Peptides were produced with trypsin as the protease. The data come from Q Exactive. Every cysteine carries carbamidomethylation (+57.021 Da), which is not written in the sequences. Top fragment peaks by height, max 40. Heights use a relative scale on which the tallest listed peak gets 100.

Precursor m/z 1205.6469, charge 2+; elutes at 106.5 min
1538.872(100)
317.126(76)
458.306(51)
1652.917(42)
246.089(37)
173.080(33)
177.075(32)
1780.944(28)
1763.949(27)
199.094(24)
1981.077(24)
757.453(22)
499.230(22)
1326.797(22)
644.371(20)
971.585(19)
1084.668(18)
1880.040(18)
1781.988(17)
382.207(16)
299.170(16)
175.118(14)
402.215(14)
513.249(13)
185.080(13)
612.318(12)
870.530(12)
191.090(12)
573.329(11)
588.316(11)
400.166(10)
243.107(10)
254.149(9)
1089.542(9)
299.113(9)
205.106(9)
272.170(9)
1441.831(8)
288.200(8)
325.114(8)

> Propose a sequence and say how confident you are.
  MNAITVQNPDEILTLLADVALR	99%

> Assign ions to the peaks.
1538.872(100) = y14
317.126(76) = b3
458.306(51) = y4
1652.917(42) = y15
246.089(37) = b2
173.080(33) = ?
177.075(32) = ?
1780.944(28) = ?
1763.949(27) = y16-NH3
199.094(24) = ?
1981.077(24) = y18
757.453(22) = y7
499.230(22) = ?
1326.797(22) = y12
644.371(20) = y6
971.585(19) = y9
1084.668(18) = y10
1880.040(18) = y17
1781.988(17) = ?
382.207(16) = ?
299.170(16) = int(NAI)
175.118(14) = y1
402.215(14) = ?
513.249(13) = b5-H2O
185.080(13) = ?
612.318(12) = b6-H2O
870.530(12) = y8
191.090(12) = ?
573.329(11) = y5
588.316(11) = ?
400.166(10) = ?
243.107(10) = int(QN)
254.149(9) = ?
1089.542(9) = ?
299.113(9) = b3-H2O
205.106(9) = ?
272.170(9) = ?
1441.831(8) = y13
288.200(8) = y2
325.114(8) = ?

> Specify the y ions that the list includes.
y1, y2, y4, y5, y6, y7, y8, y9, y10, y12, y13, y14, y15, y17 and y18.